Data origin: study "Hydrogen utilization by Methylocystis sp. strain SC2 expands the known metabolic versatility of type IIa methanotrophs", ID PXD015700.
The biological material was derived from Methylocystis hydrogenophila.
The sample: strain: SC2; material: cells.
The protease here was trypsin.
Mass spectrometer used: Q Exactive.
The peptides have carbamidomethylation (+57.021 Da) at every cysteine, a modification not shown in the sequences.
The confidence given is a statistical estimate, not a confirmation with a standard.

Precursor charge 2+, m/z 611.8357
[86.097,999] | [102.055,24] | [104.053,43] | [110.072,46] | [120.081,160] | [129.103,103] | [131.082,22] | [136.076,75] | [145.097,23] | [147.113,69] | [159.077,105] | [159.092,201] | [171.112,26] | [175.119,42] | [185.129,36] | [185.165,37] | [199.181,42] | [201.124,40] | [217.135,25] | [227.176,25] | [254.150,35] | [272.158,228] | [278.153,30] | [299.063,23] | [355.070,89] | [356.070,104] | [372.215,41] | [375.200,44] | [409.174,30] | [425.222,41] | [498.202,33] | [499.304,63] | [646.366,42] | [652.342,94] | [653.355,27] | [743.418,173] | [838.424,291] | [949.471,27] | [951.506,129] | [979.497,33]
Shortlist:
* TGLLWNLFMK (prob. 0.99)
Elemental formula: C59H91N13O13S; Calculated mass: 1221.6580 Da; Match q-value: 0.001; From protein: Beta-glucosidase (EHO51_18770, A0A3G8MDM8); Location: 441-450; Residues whose order the peaks leave open: T1-G2, N6-L7
Ions assigned:
- L/I immonium, 86.10
- y6, 838.42
- b3, 272.16
- W immonium, 159.09
- F immonium, 120.08
- y7, 951.51
- b2, 159.08
- y1-H2O, 129.10
- y5, 652.34
- y1, 147.11
- internal-NLF, 375.20
- M immonium, 104.05
- internal-LL-CO, 199.18
- y3, 425.22
- b3-H2O, 254.15
- y2, 278.15
- internal-GL, 171.11
- internal-LL, 227.18
- a2, 131.08